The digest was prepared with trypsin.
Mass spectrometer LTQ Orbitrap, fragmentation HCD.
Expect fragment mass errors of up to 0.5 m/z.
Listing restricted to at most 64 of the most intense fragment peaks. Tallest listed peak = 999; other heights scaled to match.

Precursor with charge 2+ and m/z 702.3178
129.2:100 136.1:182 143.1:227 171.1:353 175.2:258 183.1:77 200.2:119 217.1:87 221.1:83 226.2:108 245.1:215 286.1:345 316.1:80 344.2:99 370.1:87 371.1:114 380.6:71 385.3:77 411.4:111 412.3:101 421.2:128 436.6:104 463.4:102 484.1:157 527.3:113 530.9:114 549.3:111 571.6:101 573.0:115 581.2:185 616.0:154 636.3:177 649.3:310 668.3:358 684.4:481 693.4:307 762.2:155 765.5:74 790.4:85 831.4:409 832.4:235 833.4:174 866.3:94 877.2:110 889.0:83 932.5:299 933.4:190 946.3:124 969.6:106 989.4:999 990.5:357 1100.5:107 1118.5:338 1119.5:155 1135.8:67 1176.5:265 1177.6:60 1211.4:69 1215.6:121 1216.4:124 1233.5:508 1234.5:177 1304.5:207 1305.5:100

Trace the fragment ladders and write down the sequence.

The precursor at m/z 702.3178, charge 2+, has a neutral mass of 1402.621 Da.

y-ion series, C-terminus onward, starting at 19.018 (water plus a proton):
y1 175.2: +156.2 = R
y3 421.2: +246.0 = a gap that may be D + M, or F + V, or M(+15.99) + V (this step gives no order)
y4 581.2: +160.0 = C(+57.02)
y5 668.3: +87.1 = S
y6 831.4: +163.1 = Y
y7 932.5: +101.1 = T
y8 989.4: +56.9 = G
y9 1118.5: +129.1 = E
y10 1233.5: +115.0 = D
y11 1304.5: +71.0 = A
From the end of the y ladder to the whole peptide (MH+): 99.1 = V

b series, N-terminal residue first, counted from a proton (1.007):
b2 171.1: +170.1 = a gap that may be A + V, or G + L/I (this step gives no order)
b3 286.1: +115.0 = D

Sequence with mass gaps: VADEGTYSC(+57.02)(246.0 Da)R.

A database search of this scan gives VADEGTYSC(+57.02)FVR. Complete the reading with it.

246.0: FV, 246.137 by calculation
Whole peptide: calculated 1402.619 Da, measured 1402.621.

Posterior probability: 99%
Fragment matches: [(989.4, "y8+"), (1233.5, "y10+"), (831.4, "y6+"), (668.3, "y5+"), (990.5, "y8+ 13C"), (171.1, "b2+"), (286.1, "b3+"), (1118.5, "y9+"), (693.4, "parent-H2O++"), (932.5, "y7+"), (175.2, "y1+"), (832.4, "y6+ 13C"), (143.1, "a2+"), (1304.5, "y11+"), (933.4, "y7+ 13C"), (581.2, "y4+"), (136.1, "immonium Y"), (1234.5, "y10+ 13C"), (1119.5, "y9+ 13C"), (421.2, "y3+"), (1216.4, "y10-NH3+"), (1100.5, "y9-H2O+"), (1305.5, "y11+ 13C"), (1211.4, "b11-H2O+")]